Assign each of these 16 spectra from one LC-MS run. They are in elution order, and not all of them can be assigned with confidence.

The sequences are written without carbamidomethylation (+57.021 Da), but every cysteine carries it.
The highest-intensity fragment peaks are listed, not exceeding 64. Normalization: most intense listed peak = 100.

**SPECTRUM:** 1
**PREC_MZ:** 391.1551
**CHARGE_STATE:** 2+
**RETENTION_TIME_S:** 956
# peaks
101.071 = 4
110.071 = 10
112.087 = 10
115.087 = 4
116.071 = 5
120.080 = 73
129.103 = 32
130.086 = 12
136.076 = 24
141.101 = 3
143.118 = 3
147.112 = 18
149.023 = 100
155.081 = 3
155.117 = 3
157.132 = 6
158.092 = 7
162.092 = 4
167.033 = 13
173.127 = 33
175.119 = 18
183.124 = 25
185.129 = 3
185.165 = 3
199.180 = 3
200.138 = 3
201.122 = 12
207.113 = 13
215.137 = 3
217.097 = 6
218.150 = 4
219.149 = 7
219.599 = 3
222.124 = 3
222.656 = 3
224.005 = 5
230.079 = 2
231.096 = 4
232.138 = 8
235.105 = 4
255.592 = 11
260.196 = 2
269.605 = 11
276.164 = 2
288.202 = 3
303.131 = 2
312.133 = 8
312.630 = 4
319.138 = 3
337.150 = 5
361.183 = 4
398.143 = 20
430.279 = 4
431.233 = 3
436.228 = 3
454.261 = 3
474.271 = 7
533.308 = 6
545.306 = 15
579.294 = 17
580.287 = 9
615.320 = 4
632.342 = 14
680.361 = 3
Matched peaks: no ion series assigned
Matches: unassigned

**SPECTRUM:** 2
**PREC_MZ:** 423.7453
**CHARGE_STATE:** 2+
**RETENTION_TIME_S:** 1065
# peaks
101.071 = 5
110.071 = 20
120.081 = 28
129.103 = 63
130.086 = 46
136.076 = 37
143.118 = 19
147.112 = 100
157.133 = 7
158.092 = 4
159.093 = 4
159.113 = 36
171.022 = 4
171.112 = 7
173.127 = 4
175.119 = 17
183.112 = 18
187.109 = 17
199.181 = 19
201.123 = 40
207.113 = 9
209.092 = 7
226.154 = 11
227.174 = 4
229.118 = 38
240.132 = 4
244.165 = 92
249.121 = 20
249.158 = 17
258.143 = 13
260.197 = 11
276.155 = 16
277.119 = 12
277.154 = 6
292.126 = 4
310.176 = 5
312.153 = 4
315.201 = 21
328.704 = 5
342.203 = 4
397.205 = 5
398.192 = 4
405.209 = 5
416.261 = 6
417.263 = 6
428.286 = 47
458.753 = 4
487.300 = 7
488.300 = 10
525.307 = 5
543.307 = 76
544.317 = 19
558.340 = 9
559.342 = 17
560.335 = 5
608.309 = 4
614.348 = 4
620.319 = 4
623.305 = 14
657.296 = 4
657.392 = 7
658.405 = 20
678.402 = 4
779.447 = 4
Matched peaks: y1 = 175.119, y4 = 488.300, y5 = 559.342, b2 = 201.123, b5 = 487.300, b6 = 544.317, y1-NH3 = 158.092, b2-H2O = 183.112, a2 = 173.127, imm. Q = 101.071
Matches:
- LSSAKGQR - 60%

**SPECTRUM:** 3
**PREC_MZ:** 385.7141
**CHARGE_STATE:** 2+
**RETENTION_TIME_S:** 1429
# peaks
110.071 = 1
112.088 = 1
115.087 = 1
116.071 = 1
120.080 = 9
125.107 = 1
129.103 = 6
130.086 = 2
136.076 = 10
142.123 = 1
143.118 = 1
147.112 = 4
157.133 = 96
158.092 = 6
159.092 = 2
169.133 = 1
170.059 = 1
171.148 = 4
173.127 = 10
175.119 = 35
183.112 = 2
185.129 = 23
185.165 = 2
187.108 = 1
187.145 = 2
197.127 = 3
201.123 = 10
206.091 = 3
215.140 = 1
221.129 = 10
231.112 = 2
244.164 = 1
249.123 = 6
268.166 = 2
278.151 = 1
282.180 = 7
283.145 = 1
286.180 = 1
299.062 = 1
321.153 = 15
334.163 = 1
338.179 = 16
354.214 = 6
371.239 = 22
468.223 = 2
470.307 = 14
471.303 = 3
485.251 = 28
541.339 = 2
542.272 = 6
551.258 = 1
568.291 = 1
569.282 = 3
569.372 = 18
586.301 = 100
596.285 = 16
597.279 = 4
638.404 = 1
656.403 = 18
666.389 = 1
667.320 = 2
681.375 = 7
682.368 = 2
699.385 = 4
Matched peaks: no ion series assigned
Matches: not identified

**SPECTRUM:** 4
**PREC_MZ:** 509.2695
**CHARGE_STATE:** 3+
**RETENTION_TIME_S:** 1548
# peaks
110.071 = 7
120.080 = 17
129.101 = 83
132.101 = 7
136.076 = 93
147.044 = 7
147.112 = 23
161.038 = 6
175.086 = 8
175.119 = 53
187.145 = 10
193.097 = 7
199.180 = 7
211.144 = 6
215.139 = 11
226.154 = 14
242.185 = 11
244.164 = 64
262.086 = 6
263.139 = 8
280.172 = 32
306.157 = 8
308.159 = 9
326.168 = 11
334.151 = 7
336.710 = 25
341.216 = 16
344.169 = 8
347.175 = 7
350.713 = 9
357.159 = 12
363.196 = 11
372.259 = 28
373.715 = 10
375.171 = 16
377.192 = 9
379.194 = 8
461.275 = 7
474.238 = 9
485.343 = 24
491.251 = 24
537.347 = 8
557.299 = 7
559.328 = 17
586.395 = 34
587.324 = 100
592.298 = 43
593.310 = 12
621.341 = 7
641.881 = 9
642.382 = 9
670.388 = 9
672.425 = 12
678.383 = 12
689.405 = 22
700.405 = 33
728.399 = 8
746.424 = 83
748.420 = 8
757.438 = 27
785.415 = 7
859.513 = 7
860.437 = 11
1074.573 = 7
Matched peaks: no ion series assigned
Matches: no confident match

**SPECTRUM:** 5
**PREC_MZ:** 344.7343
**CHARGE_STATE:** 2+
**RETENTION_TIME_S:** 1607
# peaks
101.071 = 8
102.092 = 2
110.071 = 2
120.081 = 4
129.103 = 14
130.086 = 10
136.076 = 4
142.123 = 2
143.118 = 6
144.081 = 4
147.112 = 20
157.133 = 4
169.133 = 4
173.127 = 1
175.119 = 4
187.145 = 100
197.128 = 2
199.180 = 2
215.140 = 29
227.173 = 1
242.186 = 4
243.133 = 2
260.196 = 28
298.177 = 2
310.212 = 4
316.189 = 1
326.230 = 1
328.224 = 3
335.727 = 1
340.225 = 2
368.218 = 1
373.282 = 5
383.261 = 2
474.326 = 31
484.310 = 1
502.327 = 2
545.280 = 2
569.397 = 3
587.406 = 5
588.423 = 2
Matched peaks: no ion series assigned
Matches: not identified

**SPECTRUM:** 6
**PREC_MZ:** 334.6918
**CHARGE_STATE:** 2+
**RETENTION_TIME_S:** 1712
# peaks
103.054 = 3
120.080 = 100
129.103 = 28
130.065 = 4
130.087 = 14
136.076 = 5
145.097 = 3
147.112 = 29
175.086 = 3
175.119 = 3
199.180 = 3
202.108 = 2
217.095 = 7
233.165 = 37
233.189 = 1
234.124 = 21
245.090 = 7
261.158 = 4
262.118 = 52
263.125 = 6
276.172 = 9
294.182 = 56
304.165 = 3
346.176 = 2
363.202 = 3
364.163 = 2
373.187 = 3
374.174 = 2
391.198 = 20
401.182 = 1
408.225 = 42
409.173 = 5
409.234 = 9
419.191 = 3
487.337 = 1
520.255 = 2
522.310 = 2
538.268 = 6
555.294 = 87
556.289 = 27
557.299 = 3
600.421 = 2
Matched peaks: no ion series assigned
Matches: unknown

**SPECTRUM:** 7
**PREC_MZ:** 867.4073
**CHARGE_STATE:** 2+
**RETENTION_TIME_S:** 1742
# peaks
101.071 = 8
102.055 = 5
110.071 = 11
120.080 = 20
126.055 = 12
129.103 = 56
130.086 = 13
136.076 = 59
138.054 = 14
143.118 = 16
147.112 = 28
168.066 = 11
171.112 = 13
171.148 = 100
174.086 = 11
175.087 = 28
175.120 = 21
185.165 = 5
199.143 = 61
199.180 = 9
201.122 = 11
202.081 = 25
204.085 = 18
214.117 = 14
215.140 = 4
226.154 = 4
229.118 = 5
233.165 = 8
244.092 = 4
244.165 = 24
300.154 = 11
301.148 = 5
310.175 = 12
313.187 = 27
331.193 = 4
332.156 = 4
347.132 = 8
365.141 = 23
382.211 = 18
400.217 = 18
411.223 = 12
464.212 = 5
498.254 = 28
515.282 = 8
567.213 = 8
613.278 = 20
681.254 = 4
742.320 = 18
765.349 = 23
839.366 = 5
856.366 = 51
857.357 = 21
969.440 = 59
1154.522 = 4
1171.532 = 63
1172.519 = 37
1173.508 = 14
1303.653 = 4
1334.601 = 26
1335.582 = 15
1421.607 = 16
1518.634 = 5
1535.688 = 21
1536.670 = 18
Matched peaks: no ion series assigned
Matches: not identified

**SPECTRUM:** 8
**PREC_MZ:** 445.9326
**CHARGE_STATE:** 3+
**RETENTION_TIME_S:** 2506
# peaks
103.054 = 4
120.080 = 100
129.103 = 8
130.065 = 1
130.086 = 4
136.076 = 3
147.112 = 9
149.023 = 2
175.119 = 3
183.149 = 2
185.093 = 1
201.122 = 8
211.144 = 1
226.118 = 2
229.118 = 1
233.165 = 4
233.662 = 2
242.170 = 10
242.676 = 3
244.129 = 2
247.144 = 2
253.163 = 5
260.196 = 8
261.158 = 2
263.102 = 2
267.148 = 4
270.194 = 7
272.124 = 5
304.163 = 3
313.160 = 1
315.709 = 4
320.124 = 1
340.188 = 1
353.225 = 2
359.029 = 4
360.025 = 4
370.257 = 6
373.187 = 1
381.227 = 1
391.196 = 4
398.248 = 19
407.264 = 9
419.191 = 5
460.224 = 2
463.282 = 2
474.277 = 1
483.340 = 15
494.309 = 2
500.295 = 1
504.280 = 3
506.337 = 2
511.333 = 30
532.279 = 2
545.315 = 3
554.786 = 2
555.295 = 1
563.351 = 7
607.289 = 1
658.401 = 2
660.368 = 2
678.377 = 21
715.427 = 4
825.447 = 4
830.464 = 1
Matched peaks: no ion series assigned
Matches: unidentified

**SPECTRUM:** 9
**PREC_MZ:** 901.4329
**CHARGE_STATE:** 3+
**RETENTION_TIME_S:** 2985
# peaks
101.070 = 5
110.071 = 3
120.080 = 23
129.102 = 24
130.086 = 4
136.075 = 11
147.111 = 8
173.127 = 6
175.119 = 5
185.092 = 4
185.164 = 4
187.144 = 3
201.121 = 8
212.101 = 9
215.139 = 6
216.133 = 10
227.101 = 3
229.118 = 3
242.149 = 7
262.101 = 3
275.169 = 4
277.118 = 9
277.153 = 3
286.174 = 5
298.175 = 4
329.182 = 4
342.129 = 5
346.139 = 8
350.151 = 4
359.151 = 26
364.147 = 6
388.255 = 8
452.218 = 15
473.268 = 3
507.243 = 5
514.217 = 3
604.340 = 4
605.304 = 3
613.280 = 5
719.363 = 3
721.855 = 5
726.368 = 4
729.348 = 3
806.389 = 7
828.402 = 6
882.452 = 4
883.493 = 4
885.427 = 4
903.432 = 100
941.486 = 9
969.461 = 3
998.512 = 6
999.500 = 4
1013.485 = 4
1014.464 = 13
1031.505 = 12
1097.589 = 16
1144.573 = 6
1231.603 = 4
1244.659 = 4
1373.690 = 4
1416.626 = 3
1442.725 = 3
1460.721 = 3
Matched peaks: no ion series assigned
Matches: unidentified

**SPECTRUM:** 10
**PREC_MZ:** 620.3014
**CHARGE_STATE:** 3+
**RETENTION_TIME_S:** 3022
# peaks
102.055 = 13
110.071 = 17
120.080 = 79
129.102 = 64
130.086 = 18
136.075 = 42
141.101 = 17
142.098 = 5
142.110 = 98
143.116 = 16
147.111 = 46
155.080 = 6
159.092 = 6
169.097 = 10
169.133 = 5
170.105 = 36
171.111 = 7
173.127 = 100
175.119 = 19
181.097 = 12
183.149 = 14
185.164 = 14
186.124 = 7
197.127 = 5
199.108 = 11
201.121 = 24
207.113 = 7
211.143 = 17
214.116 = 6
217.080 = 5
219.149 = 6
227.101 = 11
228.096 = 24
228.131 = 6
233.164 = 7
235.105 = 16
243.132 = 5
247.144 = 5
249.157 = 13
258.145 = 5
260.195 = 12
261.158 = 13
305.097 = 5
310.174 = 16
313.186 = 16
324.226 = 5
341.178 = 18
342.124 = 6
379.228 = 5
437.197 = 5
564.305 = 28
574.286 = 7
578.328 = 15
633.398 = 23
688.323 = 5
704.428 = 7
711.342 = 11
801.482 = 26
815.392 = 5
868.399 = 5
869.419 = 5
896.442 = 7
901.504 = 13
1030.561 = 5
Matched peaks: no ion series assigned
Matches: no reliable match

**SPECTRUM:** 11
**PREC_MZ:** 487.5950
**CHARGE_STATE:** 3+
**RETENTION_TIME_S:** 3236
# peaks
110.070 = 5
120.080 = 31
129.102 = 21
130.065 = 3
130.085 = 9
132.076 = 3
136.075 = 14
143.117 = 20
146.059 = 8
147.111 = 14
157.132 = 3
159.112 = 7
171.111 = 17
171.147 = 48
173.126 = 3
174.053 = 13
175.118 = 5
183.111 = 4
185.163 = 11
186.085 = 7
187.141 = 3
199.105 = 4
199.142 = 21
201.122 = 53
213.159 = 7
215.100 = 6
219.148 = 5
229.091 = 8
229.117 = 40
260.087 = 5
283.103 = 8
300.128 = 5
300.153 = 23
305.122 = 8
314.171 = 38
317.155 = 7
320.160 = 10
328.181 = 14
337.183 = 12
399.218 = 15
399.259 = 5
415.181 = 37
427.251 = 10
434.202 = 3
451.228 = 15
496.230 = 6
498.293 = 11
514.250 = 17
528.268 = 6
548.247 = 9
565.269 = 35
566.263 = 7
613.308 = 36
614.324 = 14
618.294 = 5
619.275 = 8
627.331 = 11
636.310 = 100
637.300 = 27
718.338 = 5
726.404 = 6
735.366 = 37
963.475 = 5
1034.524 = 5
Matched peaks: no ion series assigned
Matches: unassigned

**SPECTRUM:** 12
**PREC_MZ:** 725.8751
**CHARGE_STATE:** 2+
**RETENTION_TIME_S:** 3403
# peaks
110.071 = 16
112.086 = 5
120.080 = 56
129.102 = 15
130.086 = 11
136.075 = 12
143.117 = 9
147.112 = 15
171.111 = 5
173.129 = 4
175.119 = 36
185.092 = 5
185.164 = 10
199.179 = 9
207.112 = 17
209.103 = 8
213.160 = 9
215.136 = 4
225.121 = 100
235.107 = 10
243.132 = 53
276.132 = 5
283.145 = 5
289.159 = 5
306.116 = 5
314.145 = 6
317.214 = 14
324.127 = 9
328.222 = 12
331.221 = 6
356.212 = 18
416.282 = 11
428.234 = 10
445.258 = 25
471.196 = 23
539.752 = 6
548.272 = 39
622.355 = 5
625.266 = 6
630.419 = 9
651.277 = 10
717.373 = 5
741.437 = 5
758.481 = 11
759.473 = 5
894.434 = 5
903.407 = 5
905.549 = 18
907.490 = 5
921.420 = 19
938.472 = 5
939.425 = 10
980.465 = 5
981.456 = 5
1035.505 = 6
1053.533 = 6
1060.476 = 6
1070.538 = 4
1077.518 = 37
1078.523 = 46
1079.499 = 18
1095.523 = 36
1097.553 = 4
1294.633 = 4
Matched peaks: no ion series assigned
Matches: unknown

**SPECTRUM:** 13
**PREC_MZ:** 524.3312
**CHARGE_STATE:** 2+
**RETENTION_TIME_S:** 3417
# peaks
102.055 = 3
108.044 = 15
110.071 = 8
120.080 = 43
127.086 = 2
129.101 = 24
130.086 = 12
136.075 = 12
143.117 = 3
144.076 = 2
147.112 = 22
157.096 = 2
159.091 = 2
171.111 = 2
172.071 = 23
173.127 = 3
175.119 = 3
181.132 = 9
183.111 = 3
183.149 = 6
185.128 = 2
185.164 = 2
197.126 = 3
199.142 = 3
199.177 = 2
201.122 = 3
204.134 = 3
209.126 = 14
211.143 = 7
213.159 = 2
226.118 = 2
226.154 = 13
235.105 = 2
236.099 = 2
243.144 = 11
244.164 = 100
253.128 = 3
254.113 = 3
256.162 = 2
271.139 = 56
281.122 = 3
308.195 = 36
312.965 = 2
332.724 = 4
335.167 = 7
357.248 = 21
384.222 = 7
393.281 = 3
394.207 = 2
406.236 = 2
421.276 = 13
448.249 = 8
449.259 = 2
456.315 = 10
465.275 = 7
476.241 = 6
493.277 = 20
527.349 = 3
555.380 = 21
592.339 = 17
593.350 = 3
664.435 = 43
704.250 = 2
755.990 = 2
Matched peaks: no ion series assigned
Matches: no confident match

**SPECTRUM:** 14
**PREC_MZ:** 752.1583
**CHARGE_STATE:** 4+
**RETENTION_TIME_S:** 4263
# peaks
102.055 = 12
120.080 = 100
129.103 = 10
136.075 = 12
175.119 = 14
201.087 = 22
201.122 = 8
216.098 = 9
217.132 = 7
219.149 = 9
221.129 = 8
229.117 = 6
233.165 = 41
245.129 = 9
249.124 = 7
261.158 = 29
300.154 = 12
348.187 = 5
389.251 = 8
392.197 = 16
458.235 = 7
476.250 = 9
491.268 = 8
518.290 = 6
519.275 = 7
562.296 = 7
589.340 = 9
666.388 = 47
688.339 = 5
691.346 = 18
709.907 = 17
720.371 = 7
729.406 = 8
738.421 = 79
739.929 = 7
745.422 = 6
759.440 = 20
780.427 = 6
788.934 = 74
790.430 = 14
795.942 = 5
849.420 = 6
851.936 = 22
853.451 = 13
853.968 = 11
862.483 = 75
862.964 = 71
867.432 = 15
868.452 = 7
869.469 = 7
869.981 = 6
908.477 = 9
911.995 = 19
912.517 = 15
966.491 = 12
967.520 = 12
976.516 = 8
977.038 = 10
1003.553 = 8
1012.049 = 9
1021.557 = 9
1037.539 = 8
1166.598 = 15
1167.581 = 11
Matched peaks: no ion series assigned
Matches: unknown

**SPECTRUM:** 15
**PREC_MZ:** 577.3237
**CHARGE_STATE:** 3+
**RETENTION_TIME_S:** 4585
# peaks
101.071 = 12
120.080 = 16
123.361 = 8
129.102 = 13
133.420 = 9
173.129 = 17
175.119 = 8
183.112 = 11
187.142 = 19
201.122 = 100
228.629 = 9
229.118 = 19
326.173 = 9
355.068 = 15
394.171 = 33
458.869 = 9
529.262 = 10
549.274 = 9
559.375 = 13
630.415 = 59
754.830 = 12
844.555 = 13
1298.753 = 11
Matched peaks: y3 2+ = 187.142, y5 = 559.375, y6 = 630.415, y8 = 844.555, b2 = 229.118, y1-H2O = 129.102, a2 = 201.122, imm. Q = 101.071
Matches:
- DLSLQEAETIAVSILK - 90%
Elemental formula: C76H132N18O27

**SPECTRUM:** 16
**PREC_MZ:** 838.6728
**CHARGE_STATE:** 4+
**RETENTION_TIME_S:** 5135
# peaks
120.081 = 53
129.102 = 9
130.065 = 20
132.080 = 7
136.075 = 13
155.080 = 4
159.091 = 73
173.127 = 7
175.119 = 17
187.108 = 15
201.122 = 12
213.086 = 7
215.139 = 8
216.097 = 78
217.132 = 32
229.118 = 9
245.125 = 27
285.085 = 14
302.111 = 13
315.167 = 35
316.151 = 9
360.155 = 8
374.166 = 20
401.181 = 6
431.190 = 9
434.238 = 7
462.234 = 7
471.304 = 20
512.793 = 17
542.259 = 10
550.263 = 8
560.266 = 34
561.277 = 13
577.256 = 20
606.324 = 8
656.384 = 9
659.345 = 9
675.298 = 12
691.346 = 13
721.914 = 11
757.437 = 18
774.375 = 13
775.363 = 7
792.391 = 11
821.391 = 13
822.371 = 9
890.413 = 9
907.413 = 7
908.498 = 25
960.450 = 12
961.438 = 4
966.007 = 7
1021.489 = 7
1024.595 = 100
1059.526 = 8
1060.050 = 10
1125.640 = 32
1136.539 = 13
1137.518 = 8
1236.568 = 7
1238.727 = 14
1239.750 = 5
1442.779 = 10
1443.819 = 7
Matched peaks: no ion series assigned
Matches: not identified

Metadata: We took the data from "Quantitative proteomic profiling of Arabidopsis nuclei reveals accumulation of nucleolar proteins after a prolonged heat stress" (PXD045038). Origin (species): Arabidopsis thaliana. Sample details: strain: Col-0; material: seedling nuclei; time: 15-day-old seedlings; medium: MS medium with 1% sucrose; extract: nuclear protein extract. Digestion protease: trypsin. The experiment used Q Exactive Plus as its mass spectrometer.